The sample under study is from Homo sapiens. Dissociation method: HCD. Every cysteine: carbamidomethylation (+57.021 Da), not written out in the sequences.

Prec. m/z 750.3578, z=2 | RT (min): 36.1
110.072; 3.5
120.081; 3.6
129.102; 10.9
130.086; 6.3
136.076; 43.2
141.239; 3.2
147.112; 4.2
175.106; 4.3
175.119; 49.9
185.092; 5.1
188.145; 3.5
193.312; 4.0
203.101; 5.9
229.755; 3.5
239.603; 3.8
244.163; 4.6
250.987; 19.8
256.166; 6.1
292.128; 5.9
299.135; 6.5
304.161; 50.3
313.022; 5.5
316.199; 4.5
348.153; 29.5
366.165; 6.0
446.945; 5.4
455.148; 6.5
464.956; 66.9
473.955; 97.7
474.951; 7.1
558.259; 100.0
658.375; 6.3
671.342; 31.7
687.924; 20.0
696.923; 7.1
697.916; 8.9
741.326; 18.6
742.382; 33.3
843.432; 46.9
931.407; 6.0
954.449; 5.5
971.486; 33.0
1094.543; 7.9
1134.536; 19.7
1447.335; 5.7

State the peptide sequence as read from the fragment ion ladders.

With a charge of 2+, the precursor at m/z 750.3578 amounts to 1498.701 Da as a neutral molecule.

Reading the y ions from the C-terminus, with water plus a proton (19.018) as the start:
y1 175.119: +156.101 = R
y ion 558.259: +383.140 = unidentified residues
y ion 671.342: +113.083 = L/I
y ion 742.382: +71.040 = A
y ion 843.432: +101.050 = T
y ion 971.486: +128.054 = Q
y ion 1134.536: +163.050 = Y
From the final y ion to the whole peptide (MH+): 365.17 = unidentified residues

From the N-terminus, the b series, with one proton (1.007) as its origin:
b2 203.101: +202.094 = tentatively A + M, or T + T, order unknown
b3 366.165: +163.064 = Y

Combined: [202.094]YYQTAL[383.140]R. These steps give only the mass of each gap. Leu and Ile weigh the same, so both are written L.

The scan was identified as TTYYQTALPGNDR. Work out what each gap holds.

TT weighs 202.095, for the gap of 202.094.
PGND weighs 383.144, for the gap of 383.140.
Calculated mass 1498.705 Da; observed 1498.701 Da.

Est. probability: 0.99
Assignments: y1 at 175.119; y5 at 558.259; y6 at 671.342; y7 at 742.382; y8 at 843.432; y9 at 971.486; y10 at 1134.536; b2 at 203.101; b3 at 366.165; y9-NH3 at 954.449; b2-H2O at 185.092; b3-H2O at 348.153; a2 at 175.106; int(YQ) at 292.128; Imm-Y at 136.076